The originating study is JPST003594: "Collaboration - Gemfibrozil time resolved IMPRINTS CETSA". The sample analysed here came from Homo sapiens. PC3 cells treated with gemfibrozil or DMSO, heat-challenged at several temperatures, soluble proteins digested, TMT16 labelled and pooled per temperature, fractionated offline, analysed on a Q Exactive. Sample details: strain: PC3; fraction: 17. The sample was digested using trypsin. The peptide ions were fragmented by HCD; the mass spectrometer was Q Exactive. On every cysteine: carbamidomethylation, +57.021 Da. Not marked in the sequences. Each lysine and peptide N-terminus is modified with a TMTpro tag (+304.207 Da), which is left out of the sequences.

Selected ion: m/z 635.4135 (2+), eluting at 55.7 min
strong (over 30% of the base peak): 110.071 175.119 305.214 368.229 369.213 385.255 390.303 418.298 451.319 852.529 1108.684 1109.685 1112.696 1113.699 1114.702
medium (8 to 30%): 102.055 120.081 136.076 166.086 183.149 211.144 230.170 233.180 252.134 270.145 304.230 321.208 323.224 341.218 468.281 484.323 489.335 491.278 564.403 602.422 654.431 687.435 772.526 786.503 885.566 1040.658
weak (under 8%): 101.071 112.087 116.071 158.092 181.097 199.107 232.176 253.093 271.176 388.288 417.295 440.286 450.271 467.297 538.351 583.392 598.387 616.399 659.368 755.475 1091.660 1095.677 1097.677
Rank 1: LPTAVVPLR
Reliability: firm
Other contenders: none close
Calculated mass: 1268.8141 Da; Error: -1.3 ppm; Protein match: Leucyl-cystinyl aminopeptidase (LNPEP, Q9UIQ6); Residues: 168-176; Protein's organism: Homo sapiens
Marked peaks: 112.09 imm. R-NH3 | 158.09 y1-NH3 | 175.12 y1 | 252.13 int. PTA-H2O | 270.15 int. PTA | 271.18 y2-NH3 | 305.21 intact tag | 368.23 y3-NH3 | 369.21 int. PTAV | 385.26 y3 | 390.30 a1 | 418.30 b1 | 467.30 y4-NH3 | 468.28 int. PTAVV | 484.32 y4 | 583.39 y5 | 598.39 b3-H2O | 616.40 b3 | 654.43 y6 | 687.44 b4 | 755.48 y7 | 786.50 b5 | 852.53 y8 | 885.57 b6